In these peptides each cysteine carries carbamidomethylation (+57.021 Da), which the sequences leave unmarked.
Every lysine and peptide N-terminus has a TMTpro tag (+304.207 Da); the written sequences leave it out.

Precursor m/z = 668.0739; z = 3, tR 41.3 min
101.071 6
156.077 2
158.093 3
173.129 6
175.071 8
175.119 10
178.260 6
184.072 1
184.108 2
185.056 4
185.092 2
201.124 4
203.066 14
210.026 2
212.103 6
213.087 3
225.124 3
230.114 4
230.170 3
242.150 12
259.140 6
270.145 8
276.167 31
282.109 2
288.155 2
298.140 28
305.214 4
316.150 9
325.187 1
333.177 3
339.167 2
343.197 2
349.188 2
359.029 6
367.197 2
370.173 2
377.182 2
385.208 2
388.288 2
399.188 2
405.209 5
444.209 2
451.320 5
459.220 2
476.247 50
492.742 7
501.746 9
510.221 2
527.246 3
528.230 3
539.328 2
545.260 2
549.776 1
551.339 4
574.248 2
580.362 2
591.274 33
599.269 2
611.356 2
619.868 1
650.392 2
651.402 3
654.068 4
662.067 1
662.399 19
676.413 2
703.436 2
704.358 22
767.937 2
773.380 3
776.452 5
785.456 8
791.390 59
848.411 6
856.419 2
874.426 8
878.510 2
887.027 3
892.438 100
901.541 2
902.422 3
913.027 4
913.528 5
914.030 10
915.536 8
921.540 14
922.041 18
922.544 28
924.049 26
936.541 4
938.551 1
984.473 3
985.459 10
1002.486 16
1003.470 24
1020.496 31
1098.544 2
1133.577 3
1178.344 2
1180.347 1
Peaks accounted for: tag ion = 305.214 | y1 = 451.320 | b6++ = 551.339 | y2 = 580.362 | b7-NH3++ = 611.356 | b7++ = 619.868 | y8++ = 650.392 | y3 = 651.402 | prec-H2O+++ = 662.067 | prec-NH3+++ = 662.399 | b8++ = 676.413 | b3 = 703.436 | b10-NH3++ = 767.937 | b10++ = 776.452 | y5 = 901.541
Assignment: RLERLEHLAEK
Certainty: good
Mass error: +0.9 ppm
Share of listed intensity explained: 7%
Backbone bonds with an ion: 6 of 10
Protein: Alpha-actinin-2 (Actn2, Q9JI91)
Species: Mus musculus
Precursor neutral mass: 2001.200 Da
Residues the ladder does not order: R1-E3, R4-E6

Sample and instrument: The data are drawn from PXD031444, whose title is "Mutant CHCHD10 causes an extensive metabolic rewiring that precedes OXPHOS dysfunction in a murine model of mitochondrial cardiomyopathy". Species of origin: Mus musculus. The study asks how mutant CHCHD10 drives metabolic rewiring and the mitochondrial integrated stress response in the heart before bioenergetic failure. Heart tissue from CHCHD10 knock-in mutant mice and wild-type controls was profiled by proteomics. Heart tissue was minced, homogenized and lysed in 9 M urea, 50 mM Tris pH 8 with phosphatase and protease inhibitors. LC-MS/MS was run on an Orbitrap Fusion Lumos. Recorded for this sample: material: heart. Enzymatic digestion was performed using trypsin. Instrument: Orbitrap Fusion Lumos, HCD.